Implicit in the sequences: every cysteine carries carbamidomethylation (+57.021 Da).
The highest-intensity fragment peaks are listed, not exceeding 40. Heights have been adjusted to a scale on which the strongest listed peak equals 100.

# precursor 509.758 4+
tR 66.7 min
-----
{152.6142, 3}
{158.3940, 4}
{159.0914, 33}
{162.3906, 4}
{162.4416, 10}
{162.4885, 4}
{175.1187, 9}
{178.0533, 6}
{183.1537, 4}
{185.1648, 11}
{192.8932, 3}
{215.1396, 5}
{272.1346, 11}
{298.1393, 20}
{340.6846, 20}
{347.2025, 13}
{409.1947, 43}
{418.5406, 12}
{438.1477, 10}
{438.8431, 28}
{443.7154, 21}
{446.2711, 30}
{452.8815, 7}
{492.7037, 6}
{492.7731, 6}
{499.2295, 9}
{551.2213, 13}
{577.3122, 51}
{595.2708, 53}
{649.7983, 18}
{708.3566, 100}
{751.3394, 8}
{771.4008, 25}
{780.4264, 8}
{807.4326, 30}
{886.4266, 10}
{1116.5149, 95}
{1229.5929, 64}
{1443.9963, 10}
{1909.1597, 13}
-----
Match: DRHWLVITEDGHMVTAR
Confidence in the match: confident
Not ruled out: n/a
Bonds covered: 12 of 16 | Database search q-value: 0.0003 | Precursor neutral mass: 2035.003 Da | Stretches of unproven order: D1-R2, T8-E9, G11-H12, T15-A16
Interpreted peaks: 159.0914 (imm W), 175.1187 (y1), 215.1396 (internal IT), 272.1346 (b2), 298.1393 (b4(2+)), 347.2025 (y3), 409.1947 (b3), 443.7154 (y8(2+)), 446.2711 (y4), 499.2295 (y9-H2O(2+)), 577.3122 (y5), 595.2708 (b4), 708.3566 (b5), 771.4008 (y7), 807.4326 (b6), 886.4266 (y8), 1116.5149 (y10), 1229.5929 (y11)

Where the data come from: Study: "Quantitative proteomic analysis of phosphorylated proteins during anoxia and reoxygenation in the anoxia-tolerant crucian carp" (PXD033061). The sample was taken from Carassius carassius. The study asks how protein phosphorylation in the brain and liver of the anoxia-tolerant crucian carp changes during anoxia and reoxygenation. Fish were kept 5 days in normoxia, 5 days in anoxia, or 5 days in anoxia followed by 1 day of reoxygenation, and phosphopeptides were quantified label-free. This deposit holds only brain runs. Conditions of this sample: material: brain; extract: phosphopeptides (TiO2 enrichment). The protease used was trypsin. The data come from Q Exactive.